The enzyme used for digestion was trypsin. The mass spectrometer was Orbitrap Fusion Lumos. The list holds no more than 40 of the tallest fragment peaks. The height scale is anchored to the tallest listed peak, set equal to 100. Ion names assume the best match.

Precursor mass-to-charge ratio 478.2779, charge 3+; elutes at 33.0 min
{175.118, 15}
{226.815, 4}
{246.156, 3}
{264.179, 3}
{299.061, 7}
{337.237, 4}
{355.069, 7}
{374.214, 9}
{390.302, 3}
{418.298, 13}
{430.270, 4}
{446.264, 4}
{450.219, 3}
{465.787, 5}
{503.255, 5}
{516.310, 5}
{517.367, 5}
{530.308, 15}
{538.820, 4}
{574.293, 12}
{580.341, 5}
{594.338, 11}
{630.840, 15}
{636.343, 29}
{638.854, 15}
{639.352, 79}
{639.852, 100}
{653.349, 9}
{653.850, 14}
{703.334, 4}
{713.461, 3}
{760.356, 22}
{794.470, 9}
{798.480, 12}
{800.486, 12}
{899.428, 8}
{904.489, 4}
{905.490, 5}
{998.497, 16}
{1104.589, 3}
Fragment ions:
| m/z | ion |
|---|---|
| 175.118 | y1 +R |
| 246.156 | y2 +A |
| 374.214 | y3 +Q |
| 503.255 | y4 +E |
| 574.293 | y5 +A |
| 703.334 | y6 +E |
| 760.356 | y7 +G |
| 418.298 | b1 +[TMTpro]-I |
| 517.367 | b2 +V |
| 337.237 | b3(2+) +R |
| 430.270 | b5(2+) +GE |
| 465.787 | b6(2+) +A |
| 530.308 | b7(2+) +E |
| 594.338 | b8(2+) +Q |
| 899.428 | y8-NH3 |
| 450.219 | y8-NH3(2+) |
| 998.497 | y9-NH3 |
| 713.461 | b4-NH3 |
| 390.302 | a1 |
Proposed peptide: [TMTpro]-IVRGEAEQAR (0.99)
Modified residues: a TMTpro tag on the N-terminus | Formula: C54[13C]7H106N18[15N]2O19 | Monoisotopic mass: 1431.8119 Da | Explained intensity: 32% | Measured neutral mass: 1431.812 Da | Stretches of unproven order: none